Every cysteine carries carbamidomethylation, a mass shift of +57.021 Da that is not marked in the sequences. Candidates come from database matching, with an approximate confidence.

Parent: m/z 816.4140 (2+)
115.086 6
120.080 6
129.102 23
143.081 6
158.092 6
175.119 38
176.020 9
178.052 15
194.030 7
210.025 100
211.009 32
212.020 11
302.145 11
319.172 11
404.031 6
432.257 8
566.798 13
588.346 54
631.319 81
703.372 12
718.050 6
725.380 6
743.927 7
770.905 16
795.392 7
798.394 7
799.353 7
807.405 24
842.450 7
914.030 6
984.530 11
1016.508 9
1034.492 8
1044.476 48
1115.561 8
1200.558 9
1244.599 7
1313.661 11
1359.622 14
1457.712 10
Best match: AALDECLRDGVIGSR
Reliability: firm
Close rivals: none in contention
Calculated mass: 1630.8097 Da; Precursor error: +2.3 ppm; Bond coverage: 8 of 14; Measured neutral mass: 1630.813 Da; Order taken from the database: L3-D4, C6-R8, G10-V11, G13-S14
Peak identities: 631.32 is y11^2 | 588.35 is y6 | 1044.48 is b9 | 175.12 is y1 | 807.41 is parent-H2O^2 | 1359.62 is y12-NH3 | 566.80 is y10^2 | 703.37 is y7 | 319.17 is y3 | 302.15 is y3-NH3 | 1313.66 is b12 | 1457.71 is b14 | 1200.56 is b11 | 1115.56 is y10-NH3 | 432.26 is y4 | 842.45 is y8-NH3 | 1244.60 is y11-NH3 | 158.09 is y1-NH3 | 143.08 is b2 | 115.09 is a2

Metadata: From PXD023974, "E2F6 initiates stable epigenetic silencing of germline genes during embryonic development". This sample is of Mus musculus origin. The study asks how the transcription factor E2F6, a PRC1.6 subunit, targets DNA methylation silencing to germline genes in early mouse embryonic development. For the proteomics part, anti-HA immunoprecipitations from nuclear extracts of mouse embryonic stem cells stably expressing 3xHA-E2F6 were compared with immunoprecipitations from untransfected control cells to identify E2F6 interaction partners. The sample: strain: E14TG2a embryonic stem cells; material: nuclear extract; genotype: control (no tagged E2F6); treatment: anti-HA immunoprecipitation. MS/MS acquired on Q Exactive Plus.